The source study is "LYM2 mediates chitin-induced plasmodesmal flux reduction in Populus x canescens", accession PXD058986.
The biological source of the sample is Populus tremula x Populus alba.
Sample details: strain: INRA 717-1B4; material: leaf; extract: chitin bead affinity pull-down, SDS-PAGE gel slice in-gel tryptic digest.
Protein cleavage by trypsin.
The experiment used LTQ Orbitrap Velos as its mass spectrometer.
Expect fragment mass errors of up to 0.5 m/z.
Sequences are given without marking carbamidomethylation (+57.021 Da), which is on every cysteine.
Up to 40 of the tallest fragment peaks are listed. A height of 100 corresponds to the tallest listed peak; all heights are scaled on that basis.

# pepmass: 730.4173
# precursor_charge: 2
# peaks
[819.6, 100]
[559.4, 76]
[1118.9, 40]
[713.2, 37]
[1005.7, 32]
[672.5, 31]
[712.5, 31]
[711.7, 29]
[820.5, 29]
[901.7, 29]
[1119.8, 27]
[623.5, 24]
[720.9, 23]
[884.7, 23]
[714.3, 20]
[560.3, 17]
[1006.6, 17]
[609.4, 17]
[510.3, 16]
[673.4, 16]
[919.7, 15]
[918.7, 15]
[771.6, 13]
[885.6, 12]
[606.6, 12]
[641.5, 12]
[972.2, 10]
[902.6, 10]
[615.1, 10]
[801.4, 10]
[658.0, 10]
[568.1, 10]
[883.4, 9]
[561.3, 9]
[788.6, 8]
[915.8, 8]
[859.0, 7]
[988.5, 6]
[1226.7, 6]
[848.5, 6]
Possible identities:
- NAGVLSVFLPTSVR (almost certain, 99%)
Theoretical neutral mass: 1458.8195 Da
Mass error: +0.4 ppm
Matched intensity: 66%
Backbone bonds with an ion: 7 of 13
Neutral mass: 1458.820 Da
Residues whose order the peaks leave open: N1-G3, P10-R14
Peak labels: 559.4 y5, 560.3 y5 iso1, 609.4 y11++, 623.5 b7-H2O, 641.5 b7, 672.5 y6, 673.4 y6 iso1, 771.6 b8-NH3, 788.6 b8, 819.6 y7, 820.5 y7 iso1, 884.7 b9-NH3, 885.6 b9-NH3 iso1, 901.7 b9, 902.6 b9 iso1, 918.7 y8, 1005.7 y9, 1006.6 y9 iso1, 1118.9 y10, 1119.8 y10 iso1